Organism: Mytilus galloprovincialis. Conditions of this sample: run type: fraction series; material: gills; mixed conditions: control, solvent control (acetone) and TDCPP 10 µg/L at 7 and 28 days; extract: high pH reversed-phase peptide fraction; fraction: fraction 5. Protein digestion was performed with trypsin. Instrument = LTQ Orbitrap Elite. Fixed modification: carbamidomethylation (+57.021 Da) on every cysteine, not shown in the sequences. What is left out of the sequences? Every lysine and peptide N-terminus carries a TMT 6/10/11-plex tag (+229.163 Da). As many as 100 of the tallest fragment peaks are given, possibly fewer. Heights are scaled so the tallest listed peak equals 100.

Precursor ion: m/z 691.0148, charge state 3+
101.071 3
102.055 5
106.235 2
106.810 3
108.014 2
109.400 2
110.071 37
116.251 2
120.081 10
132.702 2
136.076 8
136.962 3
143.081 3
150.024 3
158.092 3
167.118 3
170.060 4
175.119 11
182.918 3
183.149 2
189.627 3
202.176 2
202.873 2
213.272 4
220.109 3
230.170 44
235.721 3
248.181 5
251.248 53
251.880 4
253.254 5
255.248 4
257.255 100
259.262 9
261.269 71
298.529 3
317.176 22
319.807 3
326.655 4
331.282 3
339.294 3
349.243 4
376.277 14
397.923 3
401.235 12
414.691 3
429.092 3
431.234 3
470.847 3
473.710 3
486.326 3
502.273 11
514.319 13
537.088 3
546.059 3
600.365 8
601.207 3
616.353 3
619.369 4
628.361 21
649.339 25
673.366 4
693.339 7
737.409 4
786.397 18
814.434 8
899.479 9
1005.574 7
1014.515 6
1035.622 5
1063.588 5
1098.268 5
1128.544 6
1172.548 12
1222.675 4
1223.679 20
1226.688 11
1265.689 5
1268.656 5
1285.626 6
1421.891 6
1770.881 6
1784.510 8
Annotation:
230.170 → intact tag
110.071 → imm. H
649.339 → y5
628.361 → b4
786.397 → y6
514.319 → b3
1172.548 → b8
401.235 → b2
502.273 → y4
175.119 → y1
120.081 → imm. F
899.479 → y7
814.434 → b5
600.365 → a4
1285.626 → b9
1014.515 → y8
1128.544 → y9
102.055 → imm. E
431.234 → y3
486.326 → a3
158.092 → y1-NH3
101.071 → imm. Q
Peptide candidates:
  GNINWENDLHFAQQR, probability 99%
Mods: only the fixed ones; Formula: C88[13C]4H136N27[15N]O27; Theoretical neutral mass: 2070.0234 Da; Precursor mass error: -0.4 ppm; Share of listed intensity explained: 35%; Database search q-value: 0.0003; Protein: Lipoxygenase (MGAL_10B028207, A0A8B6H5J0); Position in protein: 296-310; Precursor neutral mass: 2070.023 Da